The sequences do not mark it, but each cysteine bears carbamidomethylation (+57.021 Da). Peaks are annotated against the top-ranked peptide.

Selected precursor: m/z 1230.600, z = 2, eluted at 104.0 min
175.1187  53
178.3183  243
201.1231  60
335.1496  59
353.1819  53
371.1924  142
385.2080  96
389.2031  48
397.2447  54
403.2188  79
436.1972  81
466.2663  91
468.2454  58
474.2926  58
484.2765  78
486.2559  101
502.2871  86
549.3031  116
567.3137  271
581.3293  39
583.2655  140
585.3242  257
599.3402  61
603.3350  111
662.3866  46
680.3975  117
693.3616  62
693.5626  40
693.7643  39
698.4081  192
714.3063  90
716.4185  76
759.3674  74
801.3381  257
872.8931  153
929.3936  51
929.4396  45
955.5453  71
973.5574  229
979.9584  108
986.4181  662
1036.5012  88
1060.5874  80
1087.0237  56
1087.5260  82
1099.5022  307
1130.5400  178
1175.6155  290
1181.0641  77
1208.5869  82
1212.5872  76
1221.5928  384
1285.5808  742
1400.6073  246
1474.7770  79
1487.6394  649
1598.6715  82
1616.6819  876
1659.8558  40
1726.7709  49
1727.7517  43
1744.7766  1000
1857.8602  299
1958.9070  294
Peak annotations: 175.12: y1 | 335.15: y2 | 436.20: y3 | 583.27: y4 | 714.31: y5 | 801.34: y6 | 929.39: y7 | 986.42: y8 | 1099.50: y9 | 1285.58: y10 | 1400.61: y11 | 1487.64: y12 | 1616.68: y13 | 1744.78: y14 | 872.89: y14(2+) | 1857.86: y15 | 929.44: y15(2+) | 1958.91: y16 | 979.96: y16(2+) | 1036.50: y17(2+) | 1087.02: y18(2+) | 1130.54: y19(2+) | 1181.06: y20(2+) | 201.12: b2 | 389.20: b4 | 502.29: b5 | 603.34: b6 | 716.42: b7 | 973.56: b9 | 1060.59: b10 | 1175.62: b11 | 1474.78: b13 | 1659.86: b15 | 1598.67: y13-18 | 1726.77: y14-18 | 1727.75: y14-17 | 371.19: b4-18 | 484.28: b5-18 | 585.32: b6-18 | 698.41: b7-18 | 955.55: b9-18 | 474.29: a5 | 1221.59: prec-18(2+) | 403.22: int TSTL | 1087.53: y18(2+) M+1
Top hit: VTSTLTIKESDWLGQSMFTCR, 99%
Molecular formula: C106H170N28O35S2; Theoretical neutral mass: 2459.1825 Da; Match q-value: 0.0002; Protein: Immunoglobulin heavy constant mu (IGHM, P01871); Protein's organism: Homo sapiens

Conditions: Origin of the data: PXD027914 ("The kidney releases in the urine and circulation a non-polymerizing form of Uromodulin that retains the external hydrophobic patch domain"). Species: Homo sapiens. Recorded for this sample: method: Orbitrap Fusion Lumos, trypsin digest, EThcD. Proteolysis was carried out with trypsin. Fragmentation was done with HCD.